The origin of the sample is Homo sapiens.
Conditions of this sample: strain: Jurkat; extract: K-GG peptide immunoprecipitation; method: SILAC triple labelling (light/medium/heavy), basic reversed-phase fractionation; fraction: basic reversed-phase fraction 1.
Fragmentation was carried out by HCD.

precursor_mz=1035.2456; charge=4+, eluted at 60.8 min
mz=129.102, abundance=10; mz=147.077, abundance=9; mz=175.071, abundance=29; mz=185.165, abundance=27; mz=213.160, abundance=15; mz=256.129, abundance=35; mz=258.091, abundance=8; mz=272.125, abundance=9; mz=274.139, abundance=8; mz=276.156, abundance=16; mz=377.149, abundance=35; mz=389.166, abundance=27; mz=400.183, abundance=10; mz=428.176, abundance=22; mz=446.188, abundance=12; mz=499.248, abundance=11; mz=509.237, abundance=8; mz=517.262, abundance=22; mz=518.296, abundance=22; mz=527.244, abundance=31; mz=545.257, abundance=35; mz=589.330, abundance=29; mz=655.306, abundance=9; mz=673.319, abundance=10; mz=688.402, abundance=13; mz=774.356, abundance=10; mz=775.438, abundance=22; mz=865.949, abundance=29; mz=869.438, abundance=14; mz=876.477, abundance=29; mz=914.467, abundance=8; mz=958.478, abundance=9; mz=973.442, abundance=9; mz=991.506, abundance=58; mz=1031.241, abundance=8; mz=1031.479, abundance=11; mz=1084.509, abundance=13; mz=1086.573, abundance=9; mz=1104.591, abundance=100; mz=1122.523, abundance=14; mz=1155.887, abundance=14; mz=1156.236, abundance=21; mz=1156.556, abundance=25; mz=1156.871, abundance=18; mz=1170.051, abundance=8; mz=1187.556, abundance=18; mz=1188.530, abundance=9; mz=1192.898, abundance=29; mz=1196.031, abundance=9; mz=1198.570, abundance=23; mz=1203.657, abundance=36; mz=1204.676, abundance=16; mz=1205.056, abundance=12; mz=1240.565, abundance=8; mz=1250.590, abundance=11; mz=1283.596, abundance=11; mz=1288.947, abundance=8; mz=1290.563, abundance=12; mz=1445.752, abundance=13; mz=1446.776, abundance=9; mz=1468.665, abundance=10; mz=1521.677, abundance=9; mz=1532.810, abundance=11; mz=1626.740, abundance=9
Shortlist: {"SSVDGVQTLAQTNEEKIMDSC[Carbamidomethyl]NPTSN[Deamidated]QVLDTSVAKEKL": "45%", "SSVDGVQTLAQTNEEKIMDSC[Carbamidomethyl]NPTSNQ[Deamidated]VLDTSVAKEKL": "40%"}
Protein: Retroelement silencing factor 1 (RESF1, Q9HCM1)
Protein positions: 356-393
Fragment matches (best match): {"147.077": "a2", "175.071": "b2", "256.129": "b3-H2O", "272.125": "VDG internal", "274.139": "b3", "389.166": "b4", "400.183": "DGVQ internal", "428.176": "b5-H2O", "446.188": "b5", "517.262": "a6", "527.244": "b6-H2O", "545.257": "b6", "655.306": "b7-H2O", "673.319": "b7", "774.356": "b8", "865.949": "y16++", "869.438": "b9-H2O", "914.467": "y17-NH3++", "958.478": "b10", "1084.509": "y29+++", "1155.887": "y31+++", "1196.031": "b22-NH3++", "1198.570": "y32+++", "1250.590": "b35+++", "1288.947": "y35+++", "1468.665": "b27++", "1532.810": "y14"}